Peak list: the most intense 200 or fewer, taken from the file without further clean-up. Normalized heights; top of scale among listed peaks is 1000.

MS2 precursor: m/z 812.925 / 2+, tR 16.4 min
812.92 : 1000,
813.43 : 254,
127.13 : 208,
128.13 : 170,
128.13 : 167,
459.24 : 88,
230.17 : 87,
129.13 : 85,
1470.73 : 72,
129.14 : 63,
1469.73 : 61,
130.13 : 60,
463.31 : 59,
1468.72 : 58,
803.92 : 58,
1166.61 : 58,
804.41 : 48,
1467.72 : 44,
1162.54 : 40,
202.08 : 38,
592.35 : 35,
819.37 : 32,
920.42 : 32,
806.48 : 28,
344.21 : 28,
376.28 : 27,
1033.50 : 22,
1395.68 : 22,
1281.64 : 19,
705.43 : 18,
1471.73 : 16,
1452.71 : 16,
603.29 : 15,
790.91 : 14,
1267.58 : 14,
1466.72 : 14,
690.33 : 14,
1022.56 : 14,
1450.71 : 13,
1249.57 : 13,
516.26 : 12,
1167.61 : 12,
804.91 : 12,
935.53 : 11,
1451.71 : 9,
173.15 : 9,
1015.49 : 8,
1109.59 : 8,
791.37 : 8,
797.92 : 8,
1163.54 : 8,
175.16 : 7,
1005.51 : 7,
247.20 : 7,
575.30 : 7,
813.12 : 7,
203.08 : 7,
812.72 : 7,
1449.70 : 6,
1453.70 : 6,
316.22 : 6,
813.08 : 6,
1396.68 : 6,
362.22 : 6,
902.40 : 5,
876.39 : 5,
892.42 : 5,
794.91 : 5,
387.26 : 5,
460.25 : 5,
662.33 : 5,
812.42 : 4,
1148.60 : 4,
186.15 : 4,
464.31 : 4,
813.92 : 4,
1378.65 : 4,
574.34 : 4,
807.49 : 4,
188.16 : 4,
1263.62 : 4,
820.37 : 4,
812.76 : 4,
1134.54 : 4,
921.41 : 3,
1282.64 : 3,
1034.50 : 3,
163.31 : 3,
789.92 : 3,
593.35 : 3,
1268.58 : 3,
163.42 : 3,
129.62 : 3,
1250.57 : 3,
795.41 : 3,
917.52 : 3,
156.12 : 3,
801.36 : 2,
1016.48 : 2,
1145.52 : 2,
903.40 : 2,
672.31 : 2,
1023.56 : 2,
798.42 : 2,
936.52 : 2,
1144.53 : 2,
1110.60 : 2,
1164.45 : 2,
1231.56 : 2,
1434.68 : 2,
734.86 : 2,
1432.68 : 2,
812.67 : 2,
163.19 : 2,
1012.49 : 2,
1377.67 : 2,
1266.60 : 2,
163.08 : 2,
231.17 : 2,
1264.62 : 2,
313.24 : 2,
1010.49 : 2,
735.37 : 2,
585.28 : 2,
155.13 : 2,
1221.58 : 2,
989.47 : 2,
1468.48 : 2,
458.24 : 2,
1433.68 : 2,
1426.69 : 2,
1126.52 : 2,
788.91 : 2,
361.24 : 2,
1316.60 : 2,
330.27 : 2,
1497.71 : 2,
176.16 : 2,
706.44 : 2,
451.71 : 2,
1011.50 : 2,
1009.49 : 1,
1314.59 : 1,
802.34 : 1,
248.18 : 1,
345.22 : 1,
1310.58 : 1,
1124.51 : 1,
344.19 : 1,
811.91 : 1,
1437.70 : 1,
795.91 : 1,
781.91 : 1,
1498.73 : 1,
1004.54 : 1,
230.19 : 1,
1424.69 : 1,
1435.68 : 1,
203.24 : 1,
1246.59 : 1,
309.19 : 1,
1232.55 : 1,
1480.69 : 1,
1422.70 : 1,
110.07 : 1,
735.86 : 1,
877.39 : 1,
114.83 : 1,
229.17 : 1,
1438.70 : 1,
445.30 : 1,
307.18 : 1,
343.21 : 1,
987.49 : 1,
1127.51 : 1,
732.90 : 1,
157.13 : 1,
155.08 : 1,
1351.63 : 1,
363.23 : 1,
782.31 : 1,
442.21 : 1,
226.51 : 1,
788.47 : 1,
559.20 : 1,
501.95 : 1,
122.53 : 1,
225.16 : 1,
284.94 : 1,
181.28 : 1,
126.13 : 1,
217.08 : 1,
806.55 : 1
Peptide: (tmt)-NDGSSETIESK(tmt) (confidence 0.99)
Modified residues: a TMT 6/10/11-plex tag on the N-terminus and a TMT 6/10/11-plex tag on K11
Elemental formula: C61[13C]8H115N15[15N]2O27
Monoisotopic mass: 1623.8357 Da
Matched intensity: 80%
Protein match: Dihydrolipoyl dehydrogenase (lpdA, A0AAD1DVD9)
Observed mass: 1623.835 Da
Fragment matches: 376.28 is y1, 463.31 is y2, 592.35 is y3, 705.43 is y4, 806.48 is y5, 935.53 is y6, 1022.56 is y7, 1109.59 is y8, 1166.61 is y9, 1281.64 is y10, 344.21 is b1, 459.24 is b2, 516.26 is b3, 603.29 is b4, 690.33 is b5, 819.37 is b6, 920.42 is b7, 1033.50 is b8, 1162.54 is b9, 1249.57 is b10, 445.30 is y2-H2O, 574.34 is y3-H2O, 788.47 is y5-H2O, 917.52 is y6-H2O, 1004.54 is y7-H2O, 1148.60 is y9-H2O, 575.30 is y9-NH3^2+, 1263.62 is y10-H2O, 442.21 is b2-NH3, 585.28 is b4-H2O, 672.31 is b5-H2O, 801.36 is b6-H2O, 802.34 is b6-NH3, 902.40 is b7-H2O, 1015.49 is b8-H2O, 1144.53 is b9-H2O, 1145.52 is b9-NH3, 1231.56 is b10-H2O, 316.22 is a1, 662.33 is a5, 892.42 is a7, 1005.51 is a8, 1134.54 is a9, 1221.58 is a10, 803.92 is precursor-H2O^2+, 812.92 is precursor^2+, 217.08 is internal-SE, 230.17 is whole tag, 126.13 is reporter, 127.13 is reporter, 128.13 is reporter, 128.13 is reporter, 129.13 is reporter, 129.14 is reporter, 130.13 is reporter, 231.17 is whole tag isotope, 345.22 is b1 isotope, 460.25 is b2 isotope, 464.31 is y2 isotope, 593.35 is y3 isotope, 706.44 is y4 isotope, 807.49 is y5 isotope, 813.43 is precursor^2+ isotope, 813.92 is precursor^2+ 2nd isotope, 820.37 is b6 isotope, 921.41 is b7 isotope, 936.52 is y6 isotope, 1016.48 is b8-H2O isotope, 1023.56 is y7 isotope, 1034.50 is b8 isotope, 1163.54 is b9 isotope, 1167.61 is y9 isotope, 1250.57 is b10 isotope, 1264.62 is y10-H2O isotope, 1282.64 is y10 isotope

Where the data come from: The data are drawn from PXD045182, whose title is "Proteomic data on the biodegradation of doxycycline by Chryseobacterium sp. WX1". The biological source of the sample is Chryseobacterium sp. P567. The protease used was trypsin. MS/MS on Orbitrap Exploris 480, fragmentation by HCD.